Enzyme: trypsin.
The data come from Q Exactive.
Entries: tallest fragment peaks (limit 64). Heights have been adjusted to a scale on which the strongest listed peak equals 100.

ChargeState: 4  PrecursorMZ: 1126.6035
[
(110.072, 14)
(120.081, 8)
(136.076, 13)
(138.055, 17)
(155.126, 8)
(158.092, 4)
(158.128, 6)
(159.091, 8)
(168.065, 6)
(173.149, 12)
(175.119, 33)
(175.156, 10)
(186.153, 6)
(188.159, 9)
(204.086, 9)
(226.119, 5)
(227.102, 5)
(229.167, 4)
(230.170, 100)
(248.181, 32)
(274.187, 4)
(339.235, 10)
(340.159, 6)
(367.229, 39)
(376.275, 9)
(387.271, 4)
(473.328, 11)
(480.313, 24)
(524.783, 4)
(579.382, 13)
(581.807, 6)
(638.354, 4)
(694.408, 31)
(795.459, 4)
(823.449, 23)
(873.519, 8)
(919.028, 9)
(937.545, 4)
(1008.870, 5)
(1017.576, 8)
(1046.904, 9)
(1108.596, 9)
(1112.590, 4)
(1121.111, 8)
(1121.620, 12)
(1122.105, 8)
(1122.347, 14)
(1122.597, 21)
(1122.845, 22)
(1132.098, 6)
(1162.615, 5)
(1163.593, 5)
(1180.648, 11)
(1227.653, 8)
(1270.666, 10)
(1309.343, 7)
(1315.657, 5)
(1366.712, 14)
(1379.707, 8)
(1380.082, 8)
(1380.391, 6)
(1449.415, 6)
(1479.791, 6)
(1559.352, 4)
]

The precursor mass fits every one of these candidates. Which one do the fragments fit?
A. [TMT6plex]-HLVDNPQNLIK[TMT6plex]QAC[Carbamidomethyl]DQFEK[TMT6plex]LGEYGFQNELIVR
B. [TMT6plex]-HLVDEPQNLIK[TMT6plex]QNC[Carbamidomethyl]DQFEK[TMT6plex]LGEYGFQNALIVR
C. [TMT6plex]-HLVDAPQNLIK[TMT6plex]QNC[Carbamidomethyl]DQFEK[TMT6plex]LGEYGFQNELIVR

B, [TMT6plex]-HLVDEPQNLIK[TMT6plex]QNC[Carbamidomethyl]DQFEK[TMT6plex]LGEYGFQNALIVR. b and y ions that find a matching peak: 10 for A, 27 for B and 10 for C.

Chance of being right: 99%
Marked peaks:
- intact tag, 230.170
- b1, 367.229
- y1, 175.119
- b4, 694.408
- b2, 480.313
- b5, 823.449
- p-NH3++++ 2nd isotope, 1122.845
- p-NH3++++ isotope, 1122.597
- y12, 1366.712
- p-NH3++++, 1122.347
- immonium H, 110.072
- b3, 579.382
- immonium Y, 136.076
- y17++ isotope, 1121.620
- y10, 1180.648
- a1, 339.235
- y28+++, 1270.666
- y14++, 919.028
- b22+++, 1108.596
- p-H2O++++, 1122.105
- b11++, 873.519
- y17++, 1121.111
- y27+++, 1227.653
- y9, 1017.576
- y21++, 1379.707
- immonium F, 120.081
- b15++, 1132.098
- y13, 1479.791
- PQN internal, 340.159
- b8++, 581.807
- b19+++, 1008.870
- PQ internal, 226.119
- b8, 1162.615
- y20++, 1315.657
- EP internal, 227.102
- a5, 795.459
- y2, 274.187
- b7++, 524.783
- y3, 387.271
- b9++, 638.354
- y17-NH3++, 1112.590
- b12++, 937.545
- y1-NH3, 158.092